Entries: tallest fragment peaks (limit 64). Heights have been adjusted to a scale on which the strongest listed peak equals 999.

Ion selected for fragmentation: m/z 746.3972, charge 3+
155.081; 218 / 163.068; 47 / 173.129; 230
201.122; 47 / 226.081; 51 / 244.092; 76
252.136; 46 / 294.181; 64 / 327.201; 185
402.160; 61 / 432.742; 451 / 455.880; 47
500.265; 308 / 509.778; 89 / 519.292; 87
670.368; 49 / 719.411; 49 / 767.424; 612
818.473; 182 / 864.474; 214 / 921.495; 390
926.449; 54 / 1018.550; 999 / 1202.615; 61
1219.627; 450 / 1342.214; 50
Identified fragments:
  500.265 y4
  670.368 y6 +AV
  767.424 y7 +P
  864.474 y8 +P
  432.742 y8^2+
  921.495 y9 +G
  1018.550 y10 +P
  509.778 y10^2+
  402.160 b4
  926.449 b9
  1219.627 b12 +PPV
  1202.615 b12-NH3
  155.081 int PG
  226.081 int NE-H2O
  244.092 int NE
  294.181 int PPV
  327.201 int PTK
  519.292 int PGPPAV
Plausible peptides:
* SANEPTKPTPPVPGPPAVPMPR, probability 90%
PTMs: none | Formula: C100H161N27O29S | Protein match: DNA repair ATPase (MLI01_19190, A0A4Y4B9R2) | Location: 2-23

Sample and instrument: Sample species: Microbacterium sp. Proteolytic enzyme: trypsin. The data come from Q Exactive HF.